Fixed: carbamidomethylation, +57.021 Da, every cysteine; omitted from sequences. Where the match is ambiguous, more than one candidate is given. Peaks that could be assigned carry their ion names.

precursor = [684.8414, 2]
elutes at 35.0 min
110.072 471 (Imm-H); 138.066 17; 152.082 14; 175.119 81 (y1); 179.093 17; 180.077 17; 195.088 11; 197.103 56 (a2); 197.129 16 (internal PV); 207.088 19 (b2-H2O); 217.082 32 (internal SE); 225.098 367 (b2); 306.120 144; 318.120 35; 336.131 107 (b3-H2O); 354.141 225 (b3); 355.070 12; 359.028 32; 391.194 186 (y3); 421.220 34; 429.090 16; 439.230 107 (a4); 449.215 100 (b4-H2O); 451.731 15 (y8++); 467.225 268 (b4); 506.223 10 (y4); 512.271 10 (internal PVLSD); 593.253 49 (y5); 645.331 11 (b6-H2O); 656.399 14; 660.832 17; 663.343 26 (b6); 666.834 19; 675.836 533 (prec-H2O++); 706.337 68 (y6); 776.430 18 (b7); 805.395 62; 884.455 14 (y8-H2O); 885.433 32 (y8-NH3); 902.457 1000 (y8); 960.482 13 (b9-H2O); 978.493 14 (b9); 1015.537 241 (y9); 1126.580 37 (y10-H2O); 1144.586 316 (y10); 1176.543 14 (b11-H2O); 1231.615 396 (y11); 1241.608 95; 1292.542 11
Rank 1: HSELPVLSDSER - confident
PTMs: none
Precursor error: +0.1 ppm
Explained intensity: 90%
Protein's organism: Homo sapiens
Observed mass: 1367.668 Da

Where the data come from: Origin (species): Homo sapiens. The data were collected using HCD fragmentation.